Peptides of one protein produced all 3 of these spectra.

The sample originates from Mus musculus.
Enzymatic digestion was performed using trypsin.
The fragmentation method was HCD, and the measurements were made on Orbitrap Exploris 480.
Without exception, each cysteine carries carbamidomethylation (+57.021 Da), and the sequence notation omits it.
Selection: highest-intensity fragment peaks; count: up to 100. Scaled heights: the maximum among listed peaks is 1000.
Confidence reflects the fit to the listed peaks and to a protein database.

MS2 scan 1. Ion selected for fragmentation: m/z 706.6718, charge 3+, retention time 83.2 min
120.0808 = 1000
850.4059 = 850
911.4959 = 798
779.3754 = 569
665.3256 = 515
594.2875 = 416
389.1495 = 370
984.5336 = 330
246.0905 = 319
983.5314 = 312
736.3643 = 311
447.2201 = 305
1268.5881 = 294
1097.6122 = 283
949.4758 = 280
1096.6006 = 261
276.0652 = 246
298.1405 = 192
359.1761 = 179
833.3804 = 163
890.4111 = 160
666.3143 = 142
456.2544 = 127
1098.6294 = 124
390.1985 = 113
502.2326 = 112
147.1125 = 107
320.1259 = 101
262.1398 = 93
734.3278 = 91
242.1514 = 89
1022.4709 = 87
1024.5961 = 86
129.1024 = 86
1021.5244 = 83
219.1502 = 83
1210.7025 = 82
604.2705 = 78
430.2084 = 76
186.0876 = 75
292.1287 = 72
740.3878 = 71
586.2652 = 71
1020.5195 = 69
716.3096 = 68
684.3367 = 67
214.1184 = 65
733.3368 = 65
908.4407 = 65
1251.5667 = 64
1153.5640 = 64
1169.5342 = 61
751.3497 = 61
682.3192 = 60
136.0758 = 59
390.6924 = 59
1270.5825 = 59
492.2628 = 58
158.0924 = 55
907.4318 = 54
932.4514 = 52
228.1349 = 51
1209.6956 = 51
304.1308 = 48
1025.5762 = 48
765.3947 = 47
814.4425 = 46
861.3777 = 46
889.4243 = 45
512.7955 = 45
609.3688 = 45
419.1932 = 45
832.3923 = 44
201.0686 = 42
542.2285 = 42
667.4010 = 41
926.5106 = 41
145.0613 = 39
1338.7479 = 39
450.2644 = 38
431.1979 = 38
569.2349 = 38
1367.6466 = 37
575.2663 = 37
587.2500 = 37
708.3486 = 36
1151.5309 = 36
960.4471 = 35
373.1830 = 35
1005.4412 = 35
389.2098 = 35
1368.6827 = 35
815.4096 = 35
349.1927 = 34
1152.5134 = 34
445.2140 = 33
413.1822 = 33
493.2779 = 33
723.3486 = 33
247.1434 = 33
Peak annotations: {"147.1125": "y1 +K", "262.1398": "y2 +D", "390.1985": "y3 +Q", "447.2201": "y4 +G", "594.2875": "y5 +F", "665.3256": "y6 +A", "736.3643": "y7 +A", "949.4758": "y9 +VN", "1153.5640": "y11 +GF", "1367.6466": "y13 +VN[+0.9840]", "684.3367": "y13^2", "246.0905": "b2 +MN", "359.1761": "b3 +L", "430.2084": "b4 +A", "604.2705": "b6 +SS", "751.3497": "b7 +F", "850.4059": "b8 +V", "1022.4709": "b10 +N[+0.9840]G", "1169.5342": "b11 +F", "1268.5881": "b12 +V", "129.1024": "y1-H2O", "932.4514": "y9-NH3", "413.1822": "b4-NH3", "586.2652": "b6-H2O", "587.2500": "b6-NH3", "733.3368": "b7-H2O", "734.3278": "b7-NH3", "832.3923": "b8-H2O", "833.3804": "b8-NH3", "1005.4412": "b10-NH3", "1151.5309": "b11-H2O", "1152.5134": "b11-NH3", "1251.5667": "b12-NH3", "723.3486": "a7", "158.0924": "int(NA-CO)", "186.0876": "int(NA)", "214.1184": "int(VN)", "219.1502": "int(FV-CO)", "228.1349": "int(NL)", "247.1434": "int(FV)", "320.1259": "int(N[+0.9840]GF)", "419.1932": "int(FVN[+0.9840]G)", "120.0808": "imm. F"}
Interpretation: MNLASSFVN[+0.9840]GFVNAAFGQDK
Posterior probability: 99%
Not ruled out: none

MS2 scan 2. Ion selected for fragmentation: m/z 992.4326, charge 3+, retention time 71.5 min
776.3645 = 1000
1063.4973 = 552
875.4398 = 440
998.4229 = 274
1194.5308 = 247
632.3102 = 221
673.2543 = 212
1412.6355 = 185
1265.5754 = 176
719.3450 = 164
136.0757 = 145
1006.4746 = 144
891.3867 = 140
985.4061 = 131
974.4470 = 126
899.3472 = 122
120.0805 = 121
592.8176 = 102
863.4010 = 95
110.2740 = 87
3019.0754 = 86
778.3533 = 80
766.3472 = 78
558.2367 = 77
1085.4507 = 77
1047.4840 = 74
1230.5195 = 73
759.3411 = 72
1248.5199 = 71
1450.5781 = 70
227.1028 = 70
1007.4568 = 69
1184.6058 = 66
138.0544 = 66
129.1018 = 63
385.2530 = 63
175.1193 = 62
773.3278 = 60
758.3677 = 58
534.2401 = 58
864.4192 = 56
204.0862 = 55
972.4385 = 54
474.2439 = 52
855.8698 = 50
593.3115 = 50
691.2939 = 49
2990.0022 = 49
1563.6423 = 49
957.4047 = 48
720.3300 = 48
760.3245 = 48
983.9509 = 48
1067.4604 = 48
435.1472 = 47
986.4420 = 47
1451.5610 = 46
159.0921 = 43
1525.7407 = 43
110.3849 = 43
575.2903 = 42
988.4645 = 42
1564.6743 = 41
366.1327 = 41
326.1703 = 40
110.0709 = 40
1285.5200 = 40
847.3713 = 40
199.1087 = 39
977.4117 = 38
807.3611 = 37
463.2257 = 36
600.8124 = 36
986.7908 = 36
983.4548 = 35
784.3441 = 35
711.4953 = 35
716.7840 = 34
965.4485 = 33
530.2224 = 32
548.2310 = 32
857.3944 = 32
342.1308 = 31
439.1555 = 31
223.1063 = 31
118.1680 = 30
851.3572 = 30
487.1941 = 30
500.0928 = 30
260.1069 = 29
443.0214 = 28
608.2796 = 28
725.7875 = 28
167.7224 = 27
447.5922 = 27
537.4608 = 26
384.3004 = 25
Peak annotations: {"175.1193": "y1 +R", "474.2439": "y4 +NNA", "575.2903": "y5 +T", "632.3102": "y6 +G", "719.3450": "y7 +S", "776.3645": "y8 +G", "875.4398": "y9 +V", "1006.4746": "y10 +M", "1063.4973": "y11 +G", "1194.5308": "y12 +M", "1265.5754": "y13 +A", "1412.6355": "y14 +F", "1525.7407": "y15 +I", "487.1941": "b4", "558.2367": "b5 +A", "673.2543": "b6 +D", "899.3472": "b8 +PE", "998.4229": "b9 +V", "1085.4507": "b10 +S", "1248.5199": "b11 +Y", "1450.5781": "b13 +N[+0.9840]S", "725.7875": "b13^2", "1563.6423": "b14 +I", "855.8698": "b15^2 +F", "891.3867": "b16^2 +A", "985.4061": "b18^2 +MG", "759.3411": "y8-NH3", "988.4645": "y10-H2O", "1230.5195": "b11-H2O", "716.7840": "b13-H2O^2", "773.3278": "b14-H2O^2", "986.4420": "p-H2O^3", "199.1087": "int(PE-CO)", "227.1028": "int(PE)", "260.1069": "int(AMG)", "326.1703": "int(PEV)", "342.1308": "int(DPE)", "366.1327": "int(SYN[+0.9840])", "439.1555": "int(HDAD)", "691.2939": "int(PEVSYN[+0.9840])", "110.0709": "imm. H", "120.0805": "imm. F", "136.0757": "imm. Y"}
Interpretation: FSHDADPEVSYN[+0.9840]SIFAMGMVGSGTNNAR
Posterior probability: 85%
Not ruled out: none

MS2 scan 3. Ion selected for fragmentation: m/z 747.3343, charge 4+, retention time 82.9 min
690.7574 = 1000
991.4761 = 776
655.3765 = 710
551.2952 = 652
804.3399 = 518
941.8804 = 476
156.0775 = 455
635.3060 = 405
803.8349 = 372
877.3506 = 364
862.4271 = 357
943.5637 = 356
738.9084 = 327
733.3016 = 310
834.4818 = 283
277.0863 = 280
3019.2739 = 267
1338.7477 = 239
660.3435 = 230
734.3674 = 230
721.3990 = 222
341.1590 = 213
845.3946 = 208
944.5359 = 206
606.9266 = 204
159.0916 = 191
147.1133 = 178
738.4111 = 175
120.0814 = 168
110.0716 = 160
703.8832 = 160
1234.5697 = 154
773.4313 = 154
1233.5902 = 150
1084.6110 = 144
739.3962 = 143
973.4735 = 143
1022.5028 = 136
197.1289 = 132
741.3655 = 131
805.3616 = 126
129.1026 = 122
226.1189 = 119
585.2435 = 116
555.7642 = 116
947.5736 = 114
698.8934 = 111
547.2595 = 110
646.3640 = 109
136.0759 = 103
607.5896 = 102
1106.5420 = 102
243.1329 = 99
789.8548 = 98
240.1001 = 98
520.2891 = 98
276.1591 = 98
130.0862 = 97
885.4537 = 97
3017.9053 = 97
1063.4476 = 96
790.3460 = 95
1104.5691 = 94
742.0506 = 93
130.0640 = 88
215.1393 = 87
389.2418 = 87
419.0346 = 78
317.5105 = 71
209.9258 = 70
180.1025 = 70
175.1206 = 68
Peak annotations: {"147.1133": "y1 +K", "276.1591": "y2 +E", "389.2418": "y3 +L", "520.2891": "y4 +M", "635.3060": "y5 +D", "734.3674": "y6 +V", "862.4271": "y7 +Q", "991.4761": "y8 +E", "1104.5691": "y9 +I", "1233.5902": "y10 +E", "690.7574": "b12^2", "803.8349": "b14^2 +LL", "877.3506": "b15^2 +M[+15.9949]", "585.2435": "b15^3", "941.8804": "b16^2 +E", "129.1026": "y1-H2O", "130.0862": "y1-NH3", "845.3946": "y7-NH3", "973.4735": "y8-H2O", "110.0716": "imm. H", "804.3399": "b14^2 isotope"}
Interpretation: NMAHNAEHEACDLLM[+15.9949]EIEQVDMLEK
Posterior probability: 99%
Not ruled out: none

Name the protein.
26S proteasome non-ATPase regulatory subunit 2 (Psmd2, Q8VDM4).

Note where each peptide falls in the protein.
NMAHNAEHEACDLLMEIEQVDMLEK (195-219), MNLASSFVNGFVNAAFGQDK (370-389), FSHDADPEVSYNSIFAMGMVGSGTNNAR (713-740).

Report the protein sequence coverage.
Coverage by residue: 73 of 908 (8%).